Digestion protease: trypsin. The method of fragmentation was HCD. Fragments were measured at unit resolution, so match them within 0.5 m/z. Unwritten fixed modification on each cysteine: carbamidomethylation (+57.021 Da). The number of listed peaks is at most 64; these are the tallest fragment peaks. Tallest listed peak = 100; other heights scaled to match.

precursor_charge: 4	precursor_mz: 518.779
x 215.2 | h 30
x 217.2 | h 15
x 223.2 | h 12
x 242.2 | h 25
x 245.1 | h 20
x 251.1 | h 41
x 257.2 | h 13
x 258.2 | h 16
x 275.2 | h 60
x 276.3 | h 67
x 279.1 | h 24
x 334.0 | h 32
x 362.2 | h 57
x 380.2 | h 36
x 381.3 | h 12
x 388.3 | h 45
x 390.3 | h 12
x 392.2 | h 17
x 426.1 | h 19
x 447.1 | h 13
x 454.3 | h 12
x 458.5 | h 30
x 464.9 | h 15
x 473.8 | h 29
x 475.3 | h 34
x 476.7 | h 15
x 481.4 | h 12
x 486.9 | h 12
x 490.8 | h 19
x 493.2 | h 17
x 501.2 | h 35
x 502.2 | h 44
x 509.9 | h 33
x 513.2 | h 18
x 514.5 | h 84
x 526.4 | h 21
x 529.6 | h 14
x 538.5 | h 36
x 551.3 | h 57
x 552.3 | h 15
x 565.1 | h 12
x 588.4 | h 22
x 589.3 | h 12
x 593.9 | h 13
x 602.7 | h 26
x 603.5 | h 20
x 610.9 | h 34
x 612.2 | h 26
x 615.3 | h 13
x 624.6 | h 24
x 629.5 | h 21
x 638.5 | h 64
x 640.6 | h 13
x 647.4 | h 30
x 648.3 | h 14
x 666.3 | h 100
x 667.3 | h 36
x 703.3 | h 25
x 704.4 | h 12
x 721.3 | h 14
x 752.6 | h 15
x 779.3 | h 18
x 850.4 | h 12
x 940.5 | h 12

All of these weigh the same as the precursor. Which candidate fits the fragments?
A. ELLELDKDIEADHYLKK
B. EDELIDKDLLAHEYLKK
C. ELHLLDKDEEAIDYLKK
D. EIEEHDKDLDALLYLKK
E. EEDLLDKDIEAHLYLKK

Answer: C

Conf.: confident, 99%
Marked peaks: 215.2 (a2) | 257.2 (y2-H2O) | 258.2 (y2-NH3) | 275.2 (y2) | 276.3 (y4^2) | 362.2 (b3-H2O) | 380.2 (b3) | 381.3 (b3+i) | 388.3 (y3) | 390.3 (y6^2) | 475.3 (b4-H2O) | 493.2 (b4) | 514.5 (precursor-H2O^4) | 551.3 (y4) | 552.3 (y4+i) | 588.4 (b5-H2O) | 610.9 (y15^3) | 612.2 (y10^2 or b10^2) | 647.4 (b11^2) | 666.3 (y5) | 667.3 (y5+i) | 703.3 (b6-H2O) | 704.4 (b6-H2O+i) | 721.3 (b6) | 779.3 (y6) | 850.4 (y7)